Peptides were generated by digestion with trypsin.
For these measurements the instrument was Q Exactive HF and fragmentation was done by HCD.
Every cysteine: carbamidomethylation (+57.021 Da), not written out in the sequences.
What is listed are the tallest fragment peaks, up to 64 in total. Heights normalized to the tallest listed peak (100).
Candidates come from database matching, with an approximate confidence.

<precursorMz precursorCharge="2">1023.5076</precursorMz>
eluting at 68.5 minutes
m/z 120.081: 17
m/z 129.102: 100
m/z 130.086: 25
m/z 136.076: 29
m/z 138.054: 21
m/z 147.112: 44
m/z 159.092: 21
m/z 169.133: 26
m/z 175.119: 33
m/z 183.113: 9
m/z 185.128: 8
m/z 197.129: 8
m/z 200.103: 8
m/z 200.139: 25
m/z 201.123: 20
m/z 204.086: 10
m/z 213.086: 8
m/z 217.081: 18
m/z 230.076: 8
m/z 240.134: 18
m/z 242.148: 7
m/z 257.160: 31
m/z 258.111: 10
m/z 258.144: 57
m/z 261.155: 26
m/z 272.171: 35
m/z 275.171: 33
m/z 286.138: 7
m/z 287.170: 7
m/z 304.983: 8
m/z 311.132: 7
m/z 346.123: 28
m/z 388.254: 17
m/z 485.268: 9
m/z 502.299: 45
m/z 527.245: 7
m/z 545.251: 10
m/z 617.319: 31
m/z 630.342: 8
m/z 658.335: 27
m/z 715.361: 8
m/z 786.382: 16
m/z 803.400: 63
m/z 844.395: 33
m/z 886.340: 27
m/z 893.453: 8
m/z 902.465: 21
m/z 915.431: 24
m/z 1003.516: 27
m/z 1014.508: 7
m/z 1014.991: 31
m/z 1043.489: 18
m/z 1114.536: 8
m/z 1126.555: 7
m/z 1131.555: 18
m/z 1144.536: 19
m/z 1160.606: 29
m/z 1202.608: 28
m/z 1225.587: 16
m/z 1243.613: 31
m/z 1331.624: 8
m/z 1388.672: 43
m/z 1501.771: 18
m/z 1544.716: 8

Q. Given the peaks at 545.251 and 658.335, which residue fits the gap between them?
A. The distance between the peaks is 113.084, which fits the residue mass of leucine or isoleucine (L/I), 113.084.

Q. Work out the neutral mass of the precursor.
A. The m/z less the proton mass (1.00728), all multiplied by 2, is 2045.001 Da.

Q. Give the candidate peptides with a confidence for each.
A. KASEELGEAQTVWDNLQK (prob. 0.99)

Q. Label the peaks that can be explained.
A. y1 = 147.112, y2 = 275.171, y3 = 388.254, y4 = 502.299, y5 = 617.319, y6 = 803.400, y7 = 902.465, y8 = 1003.516, y9 = 1131.555, y10 = 1202.608, y12 = 1388.672, y13 = 1501.771, b2 = 200.139, b3 = 287.170, b5 = 545.251, b6 = 658.335, b7 = 715.361, b8 = 844.395, b9 = 915.431, b10 = 1043.489, b11 = 1144.536, b12 = 1243.613, b14 = 1544.716, y1-H2O = 129.102, y1-NH3 = 130.086, y2-H2O = 257.160, y2-NH3 = 258.144, y4-NH3 = 485.268, y6-NH3 = 786.382, y9-NH3 = 1114.536, b2-NH3 = 183.113, b5-H2O = 527.245, b11-H2O = 1126.555, b12-H2O = 1225.587, a6 = 630.342, precursor-H2O^2 = 1014.508, precursor-NH3^2 = 1014.991, internal AQ = 200.103, internal TV = 201.123, internal SE = 217.081, internal DN = 230.076, internal LQ = 242.148, internal SEE = 346.123, imm. W = 159.092

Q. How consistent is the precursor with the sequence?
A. The calculated m/z equals 1023.5106; accordingly, the error equals -2.9 ppm.

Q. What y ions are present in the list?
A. y1, y2, y3, y4, y5, y6, y7, y8, y9, y10, y12 and y13.

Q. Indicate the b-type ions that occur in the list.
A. b2, b3, b5, b6, b7, b8, b9, b10, b11, b12 and b14.